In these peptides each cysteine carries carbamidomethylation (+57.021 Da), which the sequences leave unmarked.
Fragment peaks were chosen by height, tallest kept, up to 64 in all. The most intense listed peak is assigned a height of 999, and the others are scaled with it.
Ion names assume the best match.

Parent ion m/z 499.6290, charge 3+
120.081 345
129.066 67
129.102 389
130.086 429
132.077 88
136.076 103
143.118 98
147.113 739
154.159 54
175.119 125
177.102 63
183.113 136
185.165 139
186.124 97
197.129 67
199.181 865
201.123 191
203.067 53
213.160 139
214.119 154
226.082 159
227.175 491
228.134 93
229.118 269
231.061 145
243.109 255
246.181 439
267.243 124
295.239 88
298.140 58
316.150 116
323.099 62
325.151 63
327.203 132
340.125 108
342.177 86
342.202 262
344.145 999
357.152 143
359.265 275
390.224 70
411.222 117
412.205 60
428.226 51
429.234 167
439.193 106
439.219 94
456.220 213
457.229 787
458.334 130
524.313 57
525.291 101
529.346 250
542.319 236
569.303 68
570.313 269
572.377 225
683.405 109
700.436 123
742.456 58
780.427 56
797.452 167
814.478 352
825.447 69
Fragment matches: y1 +K (147.113) | y2 +V (246.181) | y3 +I (359.265) | y4 +V (458.334) | y5 +N (572.377) | y6 +Q (700.436) | y7 +N (814.478) | b2 +LL (227.175) | b3 +D (342.202) | b4 +D (457.229) | b5 +L (570.313) | y1-H2O (129.102) | y1-NH3 (130.086) | b4-H2O (439.219) | a2 (199.181) | a4 (429.234) | a5 (542.319) | VI-CO internal (185.165) | NV-CO internal (186.124) | LD-CO internal (201.123) | DD-CO internal (203.067) | VI internal (213.160) | NV internal (214.119) | IN internal (228.134) | LD internal (229.118) | DD internal (231.061) | NQ internal (243.109) | NVI internal (327.203) | QNV internal (342.177) | LDD internal (344.145) | NQN internal (357.152) | NQNV internal (456.220)
Match: LLDDLINQNVIVK
Chance of being right: 0.99
Could also be: none in contention
PTMs: none; Calculated monoisotopic mass: 1495.8610 Da; Precursor mass error: +2.8 ppm; Precursor neutral mass: 1495.865 Da; Order not fixed by the main ion series: none

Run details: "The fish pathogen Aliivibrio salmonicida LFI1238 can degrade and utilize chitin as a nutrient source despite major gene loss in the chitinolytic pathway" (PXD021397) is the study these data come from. Derived from Aliivibrio salmonicida LFI1238. Experimental condition: strain: LFI1238; medium: minimal medium with 1% beta-chitin as sole carbon source; time: mid-exponential phase. Digest: trypsin. Spectra from Q Exactive, fragmentation method HCD.